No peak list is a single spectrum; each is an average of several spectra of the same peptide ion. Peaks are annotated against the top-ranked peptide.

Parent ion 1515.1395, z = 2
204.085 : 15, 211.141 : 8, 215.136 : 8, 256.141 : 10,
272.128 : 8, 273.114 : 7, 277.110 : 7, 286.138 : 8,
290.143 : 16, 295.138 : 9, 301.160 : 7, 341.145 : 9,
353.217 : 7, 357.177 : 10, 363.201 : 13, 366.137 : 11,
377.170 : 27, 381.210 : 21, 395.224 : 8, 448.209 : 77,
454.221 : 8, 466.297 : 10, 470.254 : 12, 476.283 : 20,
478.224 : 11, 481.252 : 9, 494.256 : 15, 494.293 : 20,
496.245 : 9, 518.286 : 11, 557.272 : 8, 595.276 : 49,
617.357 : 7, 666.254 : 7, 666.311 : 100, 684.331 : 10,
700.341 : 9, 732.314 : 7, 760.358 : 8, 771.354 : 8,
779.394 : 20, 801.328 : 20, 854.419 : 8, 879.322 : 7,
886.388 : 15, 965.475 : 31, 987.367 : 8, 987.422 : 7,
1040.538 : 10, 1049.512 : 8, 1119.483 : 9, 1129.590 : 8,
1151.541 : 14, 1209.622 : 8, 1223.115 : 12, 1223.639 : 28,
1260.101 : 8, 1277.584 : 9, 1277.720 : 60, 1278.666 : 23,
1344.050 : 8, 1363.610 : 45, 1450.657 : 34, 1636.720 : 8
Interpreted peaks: 666.311 (y6), 448.209 (y4), 595.276 (y5), 1363.610 (y12), 1450.657 (y13), 965.475 (y8), 377.170 (y3), 779.394 (y7), 290.143 (y2), 886.388 (b8), 1151.541 (y10), 684.331 (b6), 771.354 (b7), 215.136 (b2), 1636.720 (y14), 272.128 (y2-18), 987.422 (b9), 273.114 (y2-17)
Best match: LTEGPWSDTMC(+57.02)N(+0.98)WSPDGEWIAFASDR
Estimated probability: 0.99
PTMs: carbamidomethylation on C11 and deamidation on N12
Molecular formula: C133H185N33O45S2
Calculated monoisotopic mass: 3028.2644 Da
Residues whose order the peaks leave open: L1-T2, E3-W6, M10-N12, P15-D16, G17-E18, D25-R26

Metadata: The sample material stems from Zea mays. MS/MS fragmentation: CID.